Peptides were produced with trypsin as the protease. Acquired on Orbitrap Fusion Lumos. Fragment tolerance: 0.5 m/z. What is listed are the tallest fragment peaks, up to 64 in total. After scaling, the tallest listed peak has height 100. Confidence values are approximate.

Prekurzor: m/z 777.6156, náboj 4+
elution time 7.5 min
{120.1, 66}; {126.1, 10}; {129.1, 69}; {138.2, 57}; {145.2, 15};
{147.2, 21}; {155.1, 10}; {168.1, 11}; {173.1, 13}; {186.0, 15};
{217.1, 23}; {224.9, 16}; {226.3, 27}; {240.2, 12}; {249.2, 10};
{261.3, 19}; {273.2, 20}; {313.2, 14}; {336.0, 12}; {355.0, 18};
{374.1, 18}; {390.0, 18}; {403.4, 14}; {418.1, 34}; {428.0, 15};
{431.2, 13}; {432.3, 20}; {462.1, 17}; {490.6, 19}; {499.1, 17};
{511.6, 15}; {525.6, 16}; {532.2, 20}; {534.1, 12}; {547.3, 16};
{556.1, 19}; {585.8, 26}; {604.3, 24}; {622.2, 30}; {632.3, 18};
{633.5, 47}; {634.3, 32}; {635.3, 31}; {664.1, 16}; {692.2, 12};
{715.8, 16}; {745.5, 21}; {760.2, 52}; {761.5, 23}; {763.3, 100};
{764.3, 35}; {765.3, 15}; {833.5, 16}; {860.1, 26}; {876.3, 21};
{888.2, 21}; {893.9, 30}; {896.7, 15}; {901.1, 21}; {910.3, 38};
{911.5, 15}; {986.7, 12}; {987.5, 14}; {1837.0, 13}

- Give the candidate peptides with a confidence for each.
  RFQDSEFSSSQGEDEKTSQTSLTASINK
Chance of being right: 0.99
Could also be: none close

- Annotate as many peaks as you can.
  120.1: immonium F | 129.1: a1 or y1-H2O | 147.2: y1 | 217.1: b3++ | 261.3: y2 | 374.1: y3 | 432.3: b3 | 499.1: b8++ | 532.2: y5 | 547.3: b4 | 633.5: y6 | 763.3: b6 | 764.3: b6 isotope | 833.5: y8 | 876.3: y16++ | 910.3: b7 | 911.5: b7 isotope